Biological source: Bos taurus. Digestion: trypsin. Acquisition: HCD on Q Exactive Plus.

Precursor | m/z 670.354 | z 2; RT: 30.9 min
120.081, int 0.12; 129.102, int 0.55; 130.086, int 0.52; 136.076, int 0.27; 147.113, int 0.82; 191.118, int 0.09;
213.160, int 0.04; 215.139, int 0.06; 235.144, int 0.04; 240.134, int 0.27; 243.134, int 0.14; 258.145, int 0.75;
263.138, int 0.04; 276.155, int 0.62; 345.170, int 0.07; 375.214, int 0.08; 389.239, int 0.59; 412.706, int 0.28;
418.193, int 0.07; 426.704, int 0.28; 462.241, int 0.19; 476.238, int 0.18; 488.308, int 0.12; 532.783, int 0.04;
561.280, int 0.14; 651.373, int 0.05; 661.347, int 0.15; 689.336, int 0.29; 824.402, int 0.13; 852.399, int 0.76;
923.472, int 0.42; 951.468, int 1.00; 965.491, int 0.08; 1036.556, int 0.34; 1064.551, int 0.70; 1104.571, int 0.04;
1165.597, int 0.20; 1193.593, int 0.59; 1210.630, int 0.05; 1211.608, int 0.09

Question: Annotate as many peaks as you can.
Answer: 147.113 [y1] | 276.155 [y2] | 389.239 [y3] | 488.308 [y4] | 651.373 [y5] | 965.491 [y8] | 375.214 [b3] | 561.280 [b5] | 689.336 [b6] | 345.170 [b6++] | 852.399 [b7] | 426.704 [b7++] | 951.468 [b8] | 476.238 [b8++] | 1064.551 [b9] | 532.783 [b9++] | 1193.593 [b10] | 129.102 [y1-H2O] | 130.086 [y1-NH3] | 258.145 [y2-H2O] | 1104.571 [y9-NH3] | 418.193 [b7-NH3++] | 191.118 [a2] | 824.402 [a7] | 923.472 [a8] | 1036.556 [a9] | 1165.597 [a10] | 661.347 [p-H2O++] | 213.160 [internal-VL] | 215.139 [internal-LE-CO] | 235.144 [internal-YV-CO] | 243.134 [internal-LE] | 263.138 [internal-YV] | 120.081 [Imm-F] | 136.076 [Imm-Y]

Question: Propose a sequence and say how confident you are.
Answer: AFRGEQYVLEK
Match confidence: 99%
Also possible: none close

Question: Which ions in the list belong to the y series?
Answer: y1, y2, y3, y4, y5 and y8.

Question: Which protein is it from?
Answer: Beta-crystallin B3 (CRYBB3, P19141), residues 73 to 83.

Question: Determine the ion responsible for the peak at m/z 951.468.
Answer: Peak at m/z 951.468, assigned b8: the first 8 residues (AFRGEQYV), charge 1+.